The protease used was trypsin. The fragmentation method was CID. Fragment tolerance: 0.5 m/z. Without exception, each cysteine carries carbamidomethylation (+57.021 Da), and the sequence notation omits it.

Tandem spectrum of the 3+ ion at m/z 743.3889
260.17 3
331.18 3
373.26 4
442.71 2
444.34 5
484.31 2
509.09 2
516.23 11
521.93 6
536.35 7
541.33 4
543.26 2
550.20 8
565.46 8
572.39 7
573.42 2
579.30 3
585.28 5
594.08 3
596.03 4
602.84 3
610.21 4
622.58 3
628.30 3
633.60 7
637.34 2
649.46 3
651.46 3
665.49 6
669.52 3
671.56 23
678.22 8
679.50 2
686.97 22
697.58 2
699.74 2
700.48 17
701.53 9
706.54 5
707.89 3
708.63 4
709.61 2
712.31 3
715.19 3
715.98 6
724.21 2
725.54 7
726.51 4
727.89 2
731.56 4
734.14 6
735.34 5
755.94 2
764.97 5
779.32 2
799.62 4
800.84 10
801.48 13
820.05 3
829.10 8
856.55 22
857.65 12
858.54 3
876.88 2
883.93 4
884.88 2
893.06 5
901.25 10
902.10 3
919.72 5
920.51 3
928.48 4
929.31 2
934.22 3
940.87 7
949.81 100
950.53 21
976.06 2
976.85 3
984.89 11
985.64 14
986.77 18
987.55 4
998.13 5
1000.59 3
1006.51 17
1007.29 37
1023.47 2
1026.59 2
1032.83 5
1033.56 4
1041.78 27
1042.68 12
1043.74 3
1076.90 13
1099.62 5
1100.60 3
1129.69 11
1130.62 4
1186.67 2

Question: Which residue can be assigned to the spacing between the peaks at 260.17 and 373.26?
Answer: The observed gap, 113.09, agrees with the residue mass of leucine or isoleucine (L/I), 113.08.

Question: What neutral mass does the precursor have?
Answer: 2227.145 Da, which is the difference m/z − 1.00728 multiplied by 3.

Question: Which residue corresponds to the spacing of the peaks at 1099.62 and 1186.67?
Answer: The gap comes to 87.05. The residue that fits is serine (S), residue mass 87.03.

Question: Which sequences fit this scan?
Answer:
  SENPSITRDVSGEGVQQALLK (99%)

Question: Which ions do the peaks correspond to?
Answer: y2 at 260.17, y3 at 373.26, y4 at 444.34, y5 at 572.39, y6 at 700.48, y7 at 799.62, y8 at 856.55, y9 at 985.64, y11 at 1129.69, y15^2+ at 800.84, y17^2+ at 901.25, y18^2+ at 949.81, y19^2+ at 1006.51, y19^3+ at 671.56, b3 at 331.18, b6 at 628.30, b9 at 1000.59, b10 at 1099.62, b11 at 1186.67, b13^2+ at 686.97, b15^2+ at 764.97, b16^2+ at 829.10, b19^2+ at 984.89, b20^2+ at 1041.78, y5 M+1 at 573.42, y6 M+1 at 701.53, b10 M+1 at 1100.60, y11 M+1 at 1130.62

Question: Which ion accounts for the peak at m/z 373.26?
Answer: m/z 373.26, ion y3, the last 3 residues (LLK), charge 1+.

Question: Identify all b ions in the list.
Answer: b3, b6, b9, b10, b11, b13, b15, b16, b19 and b20.